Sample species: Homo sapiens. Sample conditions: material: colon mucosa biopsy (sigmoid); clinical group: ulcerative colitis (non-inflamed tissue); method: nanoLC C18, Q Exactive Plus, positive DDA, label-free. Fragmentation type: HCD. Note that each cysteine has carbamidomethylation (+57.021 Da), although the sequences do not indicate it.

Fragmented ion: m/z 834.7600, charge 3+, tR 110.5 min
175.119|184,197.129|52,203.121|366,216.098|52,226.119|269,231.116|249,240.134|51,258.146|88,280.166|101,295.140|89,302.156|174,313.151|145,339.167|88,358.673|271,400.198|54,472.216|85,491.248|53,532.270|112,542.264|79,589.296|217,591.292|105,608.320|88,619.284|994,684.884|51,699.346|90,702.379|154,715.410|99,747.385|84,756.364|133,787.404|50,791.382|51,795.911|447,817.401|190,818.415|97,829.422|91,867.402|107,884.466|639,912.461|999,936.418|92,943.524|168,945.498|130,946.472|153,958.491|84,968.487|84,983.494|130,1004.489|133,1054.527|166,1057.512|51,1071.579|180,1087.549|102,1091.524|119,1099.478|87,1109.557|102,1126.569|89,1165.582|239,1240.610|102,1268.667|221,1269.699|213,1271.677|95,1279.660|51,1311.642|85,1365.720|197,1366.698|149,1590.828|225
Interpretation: RDEAFPPVPQSLGYKDLGPNSSK, 99%
Molecular formula: C111H172N30O36
Explained intensity: 54%
Backbone bonds with an ion: 11 of 22
Source protein: Calpain-1 catalytic subunit (CAPN1, P07384)
Residues: 57-79
Organism: Homo sapiens
Residues the ladder does not order: R1-A4, P7-V8, Q10-L12, G13-Y14, P19-K23
Marked peaks: {"197.13": "int(PV)", "216.10": "int(QS)", "226.12": "int(PQ)", "240.13": "int(SLG-H2O)", "258.15": "int(SLG)", "295.14": "int(PQS-H2O)", "313.15": "int(PQS)", "358.67": "b6²⁺", "400.20": "y8-H2O²⁺", "472.22": "b4", "532.27": "y5", "589.30": "y6", "591.29": "a5", "619.28": "b5", "702.38": "y7", "747.39": "y14²⁺", "787.40": "y15-NH3²⁺", "795.91": "y15²⁺", "817.40": "y8", "884.47": "a8", "912.46": "b8", "945.50": "y9", "1165.58": "y11", "1590.83": "y15"}